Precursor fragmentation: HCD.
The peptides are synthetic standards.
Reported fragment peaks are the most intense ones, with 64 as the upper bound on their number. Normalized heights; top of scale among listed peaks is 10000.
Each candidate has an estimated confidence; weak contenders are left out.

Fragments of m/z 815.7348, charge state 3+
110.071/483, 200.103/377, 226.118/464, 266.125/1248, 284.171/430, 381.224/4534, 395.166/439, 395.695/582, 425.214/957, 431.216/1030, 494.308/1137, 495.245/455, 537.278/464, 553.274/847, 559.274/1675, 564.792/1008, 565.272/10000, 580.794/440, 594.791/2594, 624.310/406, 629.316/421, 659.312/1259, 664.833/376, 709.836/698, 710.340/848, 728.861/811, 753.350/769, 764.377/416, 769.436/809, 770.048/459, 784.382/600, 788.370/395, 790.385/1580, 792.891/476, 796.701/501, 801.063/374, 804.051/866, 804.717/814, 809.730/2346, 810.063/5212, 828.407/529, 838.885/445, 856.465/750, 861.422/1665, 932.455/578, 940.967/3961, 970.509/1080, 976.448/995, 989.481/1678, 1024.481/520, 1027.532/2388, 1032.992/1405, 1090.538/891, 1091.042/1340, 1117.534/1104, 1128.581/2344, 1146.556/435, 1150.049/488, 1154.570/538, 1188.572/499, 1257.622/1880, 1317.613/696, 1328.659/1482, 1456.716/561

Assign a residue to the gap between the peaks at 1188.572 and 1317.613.
For a gap of 129.041, the match is glutamate (E), with residue mass 129.043.

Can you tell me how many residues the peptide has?
Length: 22 residues.

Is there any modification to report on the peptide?
No reportable modification.

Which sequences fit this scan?
  HQEGIPQAQQAETGNSFQLPHK, probability 99%

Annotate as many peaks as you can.
mz,ion
110.071,imm(H)
200.103,internal QA
226.118,internal PQ
266.125,b2
284.171,y2
381.224,y3
395.166,b3
395.695,b7(2+)
425.214,internal PQAQ
431.216,b8(2+)
494.308,y4
495.245,b9(2+)
537.278,a5
553.274,internal PQAQQ
559.274,b10(2+)
564.792,y10(2+)
565.272,b5
594.791,b11(2+)
624.310,internal PQAQQA
629.316,y11(2+)
659.312,b12(2+)
664.833,y12(2+)
709.836,b13(2+)
710.340,b13(2+) isotope
728.861,y13(2+)
769.436,y6
770.048,y21(3+)
784.382,y14-NH3(2+)
790.385,b7
792.891,y14(2+)
809.730,precursor-H2O(3+)
810.063,precursor-NH3(3+)
828.407,y15(2+)
838.885,b16(2+)
856.465,y7
861.422,b8
932.455,y17-NH3(2+)
940.967,y17(2+)
970.509,y8
976.448,b18(2+)
989.481,b9
1024.481,b19-NH3(2+)
1027.532,y9
1032.992,b19(2+)
1090.538,y20(2+)
1091.042,y20(2+) isotope
1117.534,b10
1128.581,y10
1150.049,b21(2+)
1154.570,y21(2+)
1188.572,b11
1257.622,y11
1317.613,b12
1328.659,y12
1456.716,y13